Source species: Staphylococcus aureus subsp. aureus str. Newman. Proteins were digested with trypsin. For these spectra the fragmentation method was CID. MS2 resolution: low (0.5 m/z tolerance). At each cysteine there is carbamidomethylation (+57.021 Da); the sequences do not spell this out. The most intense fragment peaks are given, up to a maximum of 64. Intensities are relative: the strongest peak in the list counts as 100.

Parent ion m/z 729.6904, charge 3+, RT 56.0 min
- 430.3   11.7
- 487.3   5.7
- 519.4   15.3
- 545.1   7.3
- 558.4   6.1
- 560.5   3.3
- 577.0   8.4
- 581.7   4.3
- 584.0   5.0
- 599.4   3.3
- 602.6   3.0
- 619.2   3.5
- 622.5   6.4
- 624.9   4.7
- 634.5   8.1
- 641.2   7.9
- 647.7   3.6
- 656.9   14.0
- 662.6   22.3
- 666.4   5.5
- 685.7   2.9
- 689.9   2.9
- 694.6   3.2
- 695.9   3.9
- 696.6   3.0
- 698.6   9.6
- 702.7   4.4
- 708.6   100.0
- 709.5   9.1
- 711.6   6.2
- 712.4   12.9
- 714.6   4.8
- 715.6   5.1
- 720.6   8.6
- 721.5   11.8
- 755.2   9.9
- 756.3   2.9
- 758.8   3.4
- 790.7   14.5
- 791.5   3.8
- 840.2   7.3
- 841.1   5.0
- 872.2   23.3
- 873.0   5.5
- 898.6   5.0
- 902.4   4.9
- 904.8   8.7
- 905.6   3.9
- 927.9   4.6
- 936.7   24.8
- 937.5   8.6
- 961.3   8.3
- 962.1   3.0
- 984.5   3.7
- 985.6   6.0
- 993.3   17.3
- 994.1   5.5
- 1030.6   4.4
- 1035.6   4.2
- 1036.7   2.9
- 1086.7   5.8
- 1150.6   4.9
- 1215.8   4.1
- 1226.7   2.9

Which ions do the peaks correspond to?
{"y8^2+": 519.4, "y9^2+": 577.0, "y10^2+": 634.5, "y11^2+": 698.6, "y12^2+": 755.2, "y13^2+": 790.7, "y14^2+": 872.2, "y15^2+": 936.7, "y16^2+": 993.3, "y16^3+": 662.6, "b9": 1035.6, "b10": 1150.6, "b9 13C": 1036.7}

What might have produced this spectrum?
- TTIEYALKDDSM[Oxidation]REELTR - secure

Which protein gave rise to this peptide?
UTP--glucose-1-phosphate uridylyltransferase (gtaB, Q99RD4), residues 264 to 281.

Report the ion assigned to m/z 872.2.
The signal at m/z 872.2 is annotated y14^2+: the last 14 residues (YALKDDSMREELTR), charge 2+.

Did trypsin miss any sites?
2, on the C-terminal side of K8 and R13.

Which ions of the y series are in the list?
y8, y9, y10, y11, y12, y13, y14, y15 and y16.